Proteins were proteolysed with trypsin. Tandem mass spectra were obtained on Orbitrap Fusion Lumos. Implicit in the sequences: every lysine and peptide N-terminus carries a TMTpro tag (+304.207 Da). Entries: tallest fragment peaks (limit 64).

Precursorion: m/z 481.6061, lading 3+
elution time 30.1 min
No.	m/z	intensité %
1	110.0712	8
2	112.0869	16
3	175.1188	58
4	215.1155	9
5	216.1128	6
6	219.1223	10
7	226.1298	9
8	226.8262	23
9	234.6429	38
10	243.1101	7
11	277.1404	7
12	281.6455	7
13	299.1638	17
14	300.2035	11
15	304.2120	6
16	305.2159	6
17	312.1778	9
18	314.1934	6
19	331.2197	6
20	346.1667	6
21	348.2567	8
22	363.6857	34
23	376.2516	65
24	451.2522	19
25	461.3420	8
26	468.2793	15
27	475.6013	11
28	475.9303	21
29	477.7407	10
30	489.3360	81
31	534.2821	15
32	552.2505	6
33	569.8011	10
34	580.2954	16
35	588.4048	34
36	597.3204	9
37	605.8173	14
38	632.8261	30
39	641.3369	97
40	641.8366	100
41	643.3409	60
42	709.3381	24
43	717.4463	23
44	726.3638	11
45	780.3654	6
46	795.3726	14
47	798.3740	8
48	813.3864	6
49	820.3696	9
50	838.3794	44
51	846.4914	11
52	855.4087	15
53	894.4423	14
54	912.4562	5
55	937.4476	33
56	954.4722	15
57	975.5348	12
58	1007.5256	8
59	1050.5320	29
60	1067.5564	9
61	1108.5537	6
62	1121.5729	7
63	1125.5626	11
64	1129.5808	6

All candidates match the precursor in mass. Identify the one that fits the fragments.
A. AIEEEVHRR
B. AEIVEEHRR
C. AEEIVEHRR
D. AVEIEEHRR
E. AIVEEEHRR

E fits best. Matched b and y ions: 11 for A, 14 for B, 11 for C, 14 for D and 19 for E.

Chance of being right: 0.99
Identified fragments:
175.1188 → y1
331.2197 → y2
468.2793 → y3
234.6429 → y3++
597.3204 → y4
299.1638 → y4++
726.3638 → y5
363.6857 → y5++
855.4087 → y6
954.4722 → y7
477.7407 → y7++
1067.5564 → y8
534.2821 → y8++
376.2516 → b1
489.3360 → b2
588.4048 → b3
717.4463 → b4
846.4914 → b5
975.5348 → b6
314.1934 → y2-NH3
451.2522 → y3-NH3
226.1298 → y3-NH3++
580.2954 → y4-NH3
709.3381 → y5-NH3
838.3794 → y6-NH3
937.4476 → y7-NH3
1050.5320 → y8-NH3
348.2567 → a1
461.3420 → a2
475.6013 → parent-H2O+++
475.9303 → parent-NH3+++
552.2505 → int EEHR
110.0712 → imm H
112.0869 → imm R-NH3
305.2159 → tag ion